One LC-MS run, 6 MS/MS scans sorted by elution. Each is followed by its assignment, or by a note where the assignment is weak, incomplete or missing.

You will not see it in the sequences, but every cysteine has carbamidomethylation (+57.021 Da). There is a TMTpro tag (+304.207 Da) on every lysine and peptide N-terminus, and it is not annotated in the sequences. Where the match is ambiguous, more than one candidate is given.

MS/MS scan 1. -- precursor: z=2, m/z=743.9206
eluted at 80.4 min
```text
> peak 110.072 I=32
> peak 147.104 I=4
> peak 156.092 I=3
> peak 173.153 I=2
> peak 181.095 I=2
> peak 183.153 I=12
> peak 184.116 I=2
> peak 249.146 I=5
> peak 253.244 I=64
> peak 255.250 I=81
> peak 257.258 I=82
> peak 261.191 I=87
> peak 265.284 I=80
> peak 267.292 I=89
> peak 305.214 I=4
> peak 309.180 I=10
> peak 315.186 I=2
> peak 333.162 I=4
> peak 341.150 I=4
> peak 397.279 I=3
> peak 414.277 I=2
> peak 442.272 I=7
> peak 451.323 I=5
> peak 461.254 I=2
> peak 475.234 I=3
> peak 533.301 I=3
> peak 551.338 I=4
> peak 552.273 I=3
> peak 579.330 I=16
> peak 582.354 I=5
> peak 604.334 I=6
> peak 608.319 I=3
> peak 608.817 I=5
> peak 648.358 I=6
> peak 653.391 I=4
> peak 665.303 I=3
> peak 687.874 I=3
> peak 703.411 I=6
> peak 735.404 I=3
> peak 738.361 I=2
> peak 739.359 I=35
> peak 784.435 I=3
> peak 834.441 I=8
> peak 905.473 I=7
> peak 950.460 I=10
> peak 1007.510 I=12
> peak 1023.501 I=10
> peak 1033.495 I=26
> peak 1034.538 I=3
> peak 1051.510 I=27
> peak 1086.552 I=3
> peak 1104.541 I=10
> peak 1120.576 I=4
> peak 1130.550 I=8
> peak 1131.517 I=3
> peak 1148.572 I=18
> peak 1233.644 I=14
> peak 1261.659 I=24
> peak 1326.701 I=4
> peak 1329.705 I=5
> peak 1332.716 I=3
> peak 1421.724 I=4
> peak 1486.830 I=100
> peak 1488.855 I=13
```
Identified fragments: 451.323: y(1), 582.354: y(2), 653.391: y(3), 784.435: y(4), 533.301: b(3), 604.334: b(4), 703.411: b(5), 834.441: b(6), 905.473: b(7), 735.404: parent-NH3++, 1486.830: parent, 305.214: cleaved tag
Matches:
1. NGGAVMAMK	moderate

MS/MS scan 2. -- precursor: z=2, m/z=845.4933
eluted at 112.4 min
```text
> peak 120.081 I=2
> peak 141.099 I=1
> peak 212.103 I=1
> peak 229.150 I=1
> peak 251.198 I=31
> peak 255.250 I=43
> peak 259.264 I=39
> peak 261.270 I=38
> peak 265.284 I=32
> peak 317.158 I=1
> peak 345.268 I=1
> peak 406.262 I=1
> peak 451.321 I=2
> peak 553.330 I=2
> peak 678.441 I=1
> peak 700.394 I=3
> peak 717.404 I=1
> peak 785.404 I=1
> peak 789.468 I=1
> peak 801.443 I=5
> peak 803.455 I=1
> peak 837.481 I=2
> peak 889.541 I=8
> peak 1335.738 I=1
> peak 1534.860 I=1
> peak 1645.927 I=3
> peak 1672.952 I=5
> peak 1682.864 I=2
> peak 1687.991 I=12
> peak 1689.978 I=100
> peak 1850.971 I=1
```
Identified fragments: 451.321: y(1), 678.441: y(3), 889.541: y(5), 406.262: b(1), 553.330: b(2), 700.394: b(3), 801.443: b(4), 1689.978: parent, 120.081: F immonium
Matches:
1. TFFTPNNIK	moderate

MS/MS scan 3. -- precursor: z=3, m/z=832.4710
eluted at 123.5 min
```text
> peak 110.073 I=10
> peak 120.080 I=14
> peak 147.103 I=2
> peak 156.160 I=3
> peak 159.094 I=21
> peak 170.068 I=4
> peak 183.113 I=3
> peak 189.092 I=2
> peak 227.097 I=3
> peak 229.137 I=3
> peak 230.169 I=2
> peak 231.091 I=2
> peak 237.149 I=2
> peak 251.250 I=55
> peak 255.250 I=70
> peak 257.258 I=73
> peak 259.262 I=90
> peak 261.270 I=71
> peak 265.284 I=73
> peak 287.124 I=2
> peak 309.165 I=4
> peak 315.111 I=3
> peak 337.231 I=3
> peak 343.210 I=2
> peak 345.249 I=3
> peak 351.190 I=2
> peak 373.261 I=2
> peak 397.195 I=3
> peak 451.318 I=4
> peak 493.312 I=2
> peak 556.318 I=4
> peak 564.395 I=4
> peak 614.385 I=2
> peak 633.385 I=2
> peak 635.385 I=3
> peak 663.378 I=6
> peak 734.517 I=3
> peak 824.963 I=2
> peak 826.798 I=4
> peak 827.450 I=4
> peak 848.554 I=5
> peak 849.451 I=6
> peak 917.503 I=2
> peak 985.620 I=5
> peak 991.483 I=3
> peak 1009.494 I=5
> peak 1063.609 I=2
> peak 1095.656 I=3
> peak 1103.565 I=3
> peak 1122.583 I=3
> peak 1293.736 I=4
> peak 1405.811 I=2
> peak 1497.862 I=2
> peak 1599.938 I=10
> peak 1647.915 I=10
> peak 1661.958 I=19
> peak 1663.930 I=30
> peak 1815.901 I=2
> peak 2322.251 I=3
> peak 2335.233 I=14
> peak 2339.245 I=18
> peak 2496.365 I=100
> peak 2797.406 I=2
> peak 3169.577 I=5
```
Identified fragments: 451.318: y(1), 564.395: y(2), 734.517: y(4), 848.554: y(5), 985.620: y(6), 493.312: y(6)++, 633.385: b(3), 1009.494: b(6), 1122.583: b(7), 991.483: b(6)-H2O, 826.798: parent-NH3+++, 110.073: H immonium, 120.080: F immonium
Matches:
1. NLTCDTIFIQHNGLIK	high
Elemental formula: C99[13C]14H185N25[15N]4O31S; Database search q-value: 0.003; Taxon: Cricetulus griseus

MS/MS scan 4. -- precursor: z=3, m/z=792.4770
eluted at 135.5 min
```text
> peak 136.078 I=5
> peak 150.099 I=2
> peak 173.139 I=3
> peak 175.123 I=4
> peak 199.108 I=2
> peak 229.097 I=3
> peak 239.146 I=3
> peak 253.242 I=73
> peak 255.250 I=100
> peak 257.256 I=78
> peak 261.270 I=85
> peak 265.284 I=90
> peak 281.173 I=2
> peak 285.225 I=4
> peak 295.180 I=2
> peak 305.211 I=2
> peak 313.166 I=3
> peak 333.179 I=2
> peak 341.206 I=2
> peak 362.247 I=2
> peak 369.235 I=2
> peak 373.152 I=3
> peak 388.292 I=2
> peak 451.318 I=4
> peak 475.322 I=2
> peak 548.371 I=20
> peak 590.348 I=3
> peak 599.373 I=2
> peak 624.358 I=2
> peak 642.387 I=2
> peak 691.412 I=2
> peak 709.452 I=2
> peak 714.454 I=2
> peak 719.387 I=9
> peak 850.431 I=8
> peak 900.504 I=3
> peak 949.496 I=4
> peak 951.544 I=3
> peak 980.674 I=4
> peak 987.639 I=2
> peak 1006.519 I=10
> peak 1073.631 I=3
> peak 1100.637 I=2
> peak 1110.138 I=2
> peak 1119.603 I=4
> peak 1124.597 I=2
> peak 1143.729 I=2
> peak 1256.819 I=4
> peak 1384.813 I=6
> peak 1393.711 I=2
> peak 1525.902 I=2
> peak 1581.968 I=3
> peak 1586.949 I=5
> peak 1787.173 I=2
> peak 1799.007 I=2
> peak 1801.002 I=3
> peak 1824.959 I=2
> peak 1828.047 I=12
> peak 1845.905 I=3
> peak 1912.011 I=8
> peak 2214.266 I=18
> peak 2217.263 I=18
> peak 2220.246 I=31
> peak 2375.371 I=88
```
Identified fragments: 451.318: y(1), 548.371: y(2), 980.674: y(3), 1143.729: y(4), 1256.819: y(5), 475.322: b(2), 590.348: b(3), 719.387: b(4), 850.431: b(5), 949.496: b(6), 1006.519: b(7), 1119.603: b(8), 1828.047: b(11), 136.078: Y immonium, 305.211: cleaved tag
Matches:
1. GIDEMVGIIYKPK	high
Elemental formula: C91[13C]21H186N18[15N]6O28S; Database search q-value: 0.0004

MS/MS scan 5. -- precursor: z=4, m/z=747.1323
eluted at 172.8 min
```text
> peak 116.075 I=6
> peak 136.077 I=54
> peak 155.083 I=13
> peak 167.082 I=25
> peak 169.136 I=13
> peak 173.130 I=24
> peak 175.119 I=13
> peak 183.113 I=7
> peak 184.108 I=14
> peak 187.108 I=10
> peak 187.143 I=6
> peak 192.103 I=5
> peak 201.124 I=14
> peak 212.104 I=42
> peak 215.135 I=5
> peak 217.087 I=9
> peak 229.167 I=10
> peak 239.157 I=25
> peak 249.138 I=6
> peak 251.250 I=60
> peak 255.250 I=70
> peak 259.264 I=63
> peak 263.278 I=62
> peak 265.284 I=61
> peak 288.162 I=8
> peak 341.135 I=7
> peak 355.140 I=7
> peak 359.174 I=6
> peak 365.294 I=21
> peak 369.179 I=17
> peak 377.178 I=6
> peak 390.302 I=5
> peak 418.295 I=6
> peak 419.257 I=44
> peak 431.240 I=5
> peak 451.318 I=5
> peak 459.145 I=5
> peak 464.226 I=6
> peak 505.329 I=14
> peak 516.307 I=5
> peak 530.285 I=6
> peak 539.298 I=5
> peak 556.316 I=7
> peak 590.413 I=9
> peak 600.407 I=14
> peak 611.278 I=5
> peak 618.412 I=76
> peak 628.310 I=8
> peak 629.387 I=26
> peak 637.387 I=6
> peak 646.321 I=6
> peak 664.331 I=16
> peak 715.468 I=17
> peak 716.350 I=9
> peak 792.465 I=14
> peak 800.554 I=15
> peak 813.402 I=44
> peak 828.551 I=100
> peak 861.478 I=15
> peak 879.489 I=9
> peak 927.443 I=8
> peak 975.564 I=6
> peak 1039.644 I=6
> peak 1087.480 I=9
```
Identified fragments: 175.119: y(1), 556.316: y(5), 716.350: y(6), 813.402: y(7), 927.443: y(8), 464.226: y(8)++, 1087.480: y(9), 419.257: b(1), 516.307: b(2), 629.387: b(3), 792.465: b(4), 879.489: b(5), 539.298: y(5)-NH3, 861.478: b(5)-H2O, 136.077: Y immonium
Matches:
1. NPIYSITTDVLYTICNPCGPVQR	very high
Elemental formula: C125[13C]7H210N32[15N]2O40S2; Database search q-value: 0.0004

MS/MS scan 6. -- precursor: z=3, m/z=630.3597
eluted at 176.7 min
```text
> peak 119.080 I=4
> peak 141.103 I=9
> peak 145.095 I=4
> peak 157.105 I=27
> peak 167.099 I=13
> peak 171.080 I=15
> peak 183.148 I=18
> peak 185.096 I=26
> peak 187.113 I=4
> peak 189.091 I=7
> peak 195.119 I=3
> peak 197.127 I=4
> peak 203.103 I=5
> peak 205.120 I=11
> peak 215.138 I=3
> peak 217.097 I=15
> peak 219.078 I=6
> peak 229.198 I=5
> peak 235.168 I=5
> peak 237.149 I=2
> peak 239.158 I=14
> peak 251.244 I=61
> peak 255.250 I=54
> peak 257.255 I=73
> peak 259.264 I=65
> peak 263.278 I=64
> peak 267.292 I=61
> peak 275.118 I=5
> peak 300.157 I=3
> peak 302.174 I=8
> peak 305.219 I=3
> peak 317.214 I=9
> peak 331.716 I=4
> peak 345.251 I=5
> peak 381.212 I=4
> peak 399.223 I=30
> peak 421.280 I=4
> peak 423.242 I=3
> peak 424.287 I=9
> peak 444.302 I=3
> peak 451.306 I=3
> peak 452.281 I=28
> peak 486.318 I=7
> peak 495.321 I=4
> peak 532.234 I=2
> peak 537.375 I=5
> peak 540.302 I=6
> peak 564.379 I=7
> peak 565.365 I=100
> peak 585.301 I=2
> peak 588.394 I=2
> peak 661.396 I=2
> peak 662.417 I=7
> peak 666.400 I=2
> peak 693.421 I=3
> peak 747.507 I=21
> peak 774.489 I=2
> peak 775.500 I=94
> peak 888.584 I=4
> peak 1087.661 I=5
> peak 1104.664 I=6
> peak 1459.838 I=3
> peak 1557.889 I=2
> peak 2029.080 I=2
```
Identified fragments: 205.120: y(2), 399.223: y(4), 452.281: b(1), 565.365: b(2), 662.417: b(3), 775.500: b(4), 888.584: b(5), 1104.664: b(7), 381.212: y(4)-H2O, 424.287: a(1), 537.375: a(2), 747.507: a(4), 540.302: internal PLITD
Matches:
1. FLPLITDMLAAPPSV	very high
Elemental formula: C83[13C]7H146N16[15N]2O23S; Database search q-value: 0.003; Taxon: Cricetulus griseus

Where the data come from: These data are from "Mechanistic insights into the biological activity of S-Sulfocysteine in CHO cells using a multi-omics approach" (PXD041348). Species sampled: Cricetulus griseus. Sample conditions: run type: fraction series; strain: CHO-K1 GS; material: cells; extract: tryptic peptides, high pH reversed-phase fraction; fraction: fraction 4. Digested with trypsin. Instrument | timsTOF Pro.